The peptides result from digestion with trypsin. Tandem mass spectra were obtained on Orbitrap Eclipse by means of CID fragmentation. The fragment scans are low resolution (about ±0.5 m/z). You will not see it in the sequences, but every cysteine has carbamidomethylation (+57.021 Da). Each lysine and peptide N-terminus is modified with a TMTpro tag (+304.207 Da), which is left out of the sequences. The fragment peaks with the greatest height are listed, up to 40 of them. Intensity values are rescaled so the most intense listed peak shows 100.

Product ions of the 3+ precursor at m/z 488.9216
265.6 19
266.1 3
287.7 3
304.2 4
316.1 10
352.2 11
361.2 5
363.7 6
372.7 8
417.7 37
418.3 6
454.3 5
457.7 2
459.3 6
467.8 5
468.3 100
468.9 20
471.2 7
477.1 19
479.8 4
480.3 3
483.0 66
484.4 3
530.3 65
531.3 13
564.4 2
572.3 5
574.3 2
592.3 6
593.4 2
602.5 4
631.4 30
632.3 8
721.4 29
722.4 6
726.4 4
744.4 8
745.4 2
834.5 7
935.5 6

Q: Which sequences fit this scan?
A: GETELTPEER [high]

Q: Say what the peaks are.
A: 468.3 -> b6 2+, 483.0 -> precursor-H2O 3+, 530.3 -> y4, 417.7 -> b5 2+, 631.4 -> y5, 721.4 -> b4, 265.6 -> y4 2+, 531.3 -> y4 isotope, 316.1 -> y5 2+, 744.4 -> y6, 372.7 -> y6 2+, 632.3 -> y5 isotope, 834.5 -> b5, 592.3 -> b3, 935.5 -> b6, 722.4 -> b4 isotope, 459.3 -> b6-H2O 2+, 572.3 -> b8-H2O 2+, 304.2 -> y2, 726.4 -> y6-H2O, 593.4 -> b3 isotope, 564.4 -> a3, 574.3 -> b3-H2O, 745.4 -> y6 isotope

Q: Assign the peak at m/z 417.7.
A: mz=417.7; ion=b5 2+; description=the first 5 residues (GETEL), charge 2+

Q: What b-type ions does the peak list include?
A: b3, b4, b5 and b6.

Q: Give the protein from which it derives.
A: DNA-directed RNA polymerase subunit beta (rpoB, A0A291QE99), residues 796 to 805.

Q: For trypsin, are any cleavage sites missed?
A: No site was missed.